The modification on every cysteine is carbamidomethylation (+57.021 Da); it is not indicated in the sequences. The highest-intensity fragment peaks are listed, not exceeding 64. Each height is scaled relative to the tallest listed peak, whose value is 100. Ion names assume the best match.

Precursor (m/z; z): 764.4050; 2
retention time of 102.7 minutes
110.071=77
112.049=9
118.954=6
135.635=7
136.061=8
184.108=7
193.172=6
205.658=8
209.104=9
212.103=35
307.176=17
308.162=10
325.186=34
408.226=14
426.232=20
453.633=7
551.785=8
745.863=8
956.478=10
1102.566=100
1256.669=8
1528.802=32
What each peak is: y10 (1102.566); y10^2 (551.785); b2 (212.103); b3 (325.186); b4 (426.232); b3-H2O (307.176); b3-NH3 (308.162); b4-H2O (408.226); a2 (184.108); int HA (209.104); H immonium (110.071)
Sequence: NPLTPTNHANHAIK
Probability correct: 60%

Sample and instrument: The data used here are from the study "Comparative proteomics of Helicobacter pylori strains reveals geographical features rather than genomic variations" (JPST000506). Sample details: organism: Helicobacter pylori. Protease for the digest: trypsin.